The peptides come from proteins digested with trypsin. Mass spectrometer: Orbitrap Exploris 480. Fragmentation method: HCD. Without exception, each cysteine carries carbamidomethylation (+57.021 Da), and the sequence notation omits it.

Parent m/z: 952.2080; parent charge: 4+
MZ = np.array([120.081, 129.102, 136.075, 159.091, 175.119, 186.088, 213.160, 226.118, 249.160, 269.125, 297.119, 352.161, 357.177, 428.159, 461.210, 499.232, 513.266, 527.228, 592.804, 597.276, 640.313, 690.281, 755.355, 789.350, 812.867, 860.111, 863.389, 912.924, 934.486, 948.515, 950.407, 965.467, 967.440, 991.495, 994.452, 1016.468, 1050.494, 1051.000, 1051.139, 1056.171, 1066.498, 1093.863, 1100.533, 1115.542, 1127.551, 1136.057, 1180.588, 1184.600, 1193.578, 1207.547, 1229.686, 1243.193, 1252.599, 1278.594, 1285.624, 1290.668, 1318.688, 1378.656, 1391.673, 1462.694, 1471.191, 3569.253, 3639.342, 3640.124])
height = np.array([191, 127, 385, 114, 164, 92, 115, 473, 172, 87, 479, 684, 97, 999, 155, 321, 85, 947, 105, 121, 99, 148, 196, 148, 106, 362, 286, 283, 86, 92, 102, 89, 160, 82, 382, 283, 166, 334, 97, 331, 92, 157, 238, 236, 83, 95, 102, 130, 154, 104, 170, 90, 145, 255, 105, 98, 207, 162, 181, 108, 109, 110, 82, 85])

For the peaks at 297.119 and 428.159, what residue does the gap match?
The gap is 131.040, which matches methionine (M), residue mass 131.040.

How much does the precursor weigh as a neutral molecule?
Using (m/z − 1.00728) × 4, the mass is 3804.803 Da.

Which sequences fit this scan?
(pyro)-QNAMVLPQWNANANAVLYVTDGEAHVQVVNDNGDR
Est. probability: 99%

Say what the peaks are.
ion	m/z
Imm-Y	136.075
Imm-W	159.091
y1+	175.119
internal-NA	186.088
internal-VL	213.160
internal-PQ	226.118
a3+	269.125
b3+	297.119
b4+	428.159
y4+	461.210
a5+	499.232
b5+	527.228
internal-PQWNA	597.276
b6+	640.313
y6+	690.281
y14++	755.355
y7+	789.350
y15++	812.867
y16++	863.389
y17++	912.924
y18++	994.452
y9+	1016.468
y19++	1051.000
y29+++	1056.171
y30+++	1093.863
y20++	1100.533
y10+	1115.542
y21++	1136.057
y11+	1252.599
y24++	1285.624
y27++	1471.191

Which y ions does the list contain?
y1, y4, y6, y7, y9, y10, y11, y14, y15, y16, y17, y18, y19, y20, y21, y24, y27, y29 and y30.

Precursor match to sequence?
Calculated m/z: 952.2051; error: +3.0 ppm.

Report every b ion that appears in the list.
b3, b4, b5 and b6.